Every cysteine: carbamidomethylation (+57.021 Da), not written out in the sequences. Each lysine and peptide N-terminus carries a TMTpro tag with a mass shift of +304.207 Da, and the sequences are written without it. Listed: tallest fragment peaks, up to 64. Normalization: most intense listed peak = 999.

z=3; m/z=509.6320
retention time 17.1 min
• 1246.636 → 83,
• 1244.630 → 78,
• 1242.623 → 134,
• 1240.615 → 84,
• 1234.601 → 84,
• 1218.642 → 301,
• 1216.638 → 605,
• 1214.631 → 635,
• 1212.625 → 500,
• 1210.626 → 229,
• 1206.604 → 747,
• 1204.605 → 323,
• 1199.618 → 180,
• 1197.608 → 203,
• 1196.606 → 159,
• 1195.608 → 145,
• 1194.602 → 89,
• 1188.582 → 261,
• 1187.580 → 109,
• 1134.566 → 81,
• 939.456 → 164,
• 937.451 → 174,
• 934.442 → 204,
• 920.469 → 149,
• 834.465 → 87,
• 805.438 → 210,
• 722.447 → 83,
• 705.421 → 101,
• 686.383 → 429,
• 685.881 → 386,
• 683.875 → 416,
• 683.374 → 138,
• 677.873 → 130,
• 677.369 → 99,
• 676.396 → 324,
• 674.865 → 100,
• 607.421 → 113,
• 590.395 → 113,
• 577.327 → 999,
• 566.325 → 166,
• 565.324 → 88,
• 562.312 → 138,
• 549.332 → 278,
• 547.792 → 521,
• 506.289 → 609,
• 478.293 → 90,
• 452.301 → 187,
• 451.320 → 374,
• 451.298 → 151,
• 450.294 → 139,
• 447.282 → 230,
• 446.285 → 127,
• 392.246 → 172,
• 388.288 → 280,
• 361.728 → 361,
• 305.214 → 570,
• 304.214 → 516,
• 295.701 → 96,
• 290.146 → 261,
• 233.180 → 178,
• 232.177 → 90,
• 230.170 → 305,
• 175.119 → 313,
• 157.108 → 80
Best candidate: SNAVEDRK (almost certain)
Modified residues: only the fixed ones; Formula: C52[13C]14H113N15[15N]4O21; Intensity explained: 33%; Backbone bonds with an ion: 7 of 7; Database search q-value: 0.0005; Protein match: CUGBP Elav-like family member 2 (Celf2, Q9Z0H4)
Assigned peaks: [(451.320, "y1"), (607.421, "y2"), (304.214, "y2^2"), (722.447, "y3"), (361.728, "y3^2"), (392.246, "b1"), (506.289, "b2"), (577.327, "b3"), (676.396, "b4"), (805.438, "b5"), (920.469, "b6"), (590.395, "y2-NH3"), (295.701, "y2-NH3^2"), (705.421, "y3-NH3"), (834.465, "y4-NH3"), (478.293, "a2"), (549.332, "a3"), (305.214, "intact tag")]

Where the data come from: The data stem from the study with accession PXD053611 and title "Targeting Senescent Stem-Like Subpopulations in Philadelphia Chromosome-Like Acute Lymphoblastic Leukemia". Source organism: Mus musculus. Digestion enzyme: trypsin. Tandem mass spectra were obtained on Q Exactive HF by means of HCD fragmentation.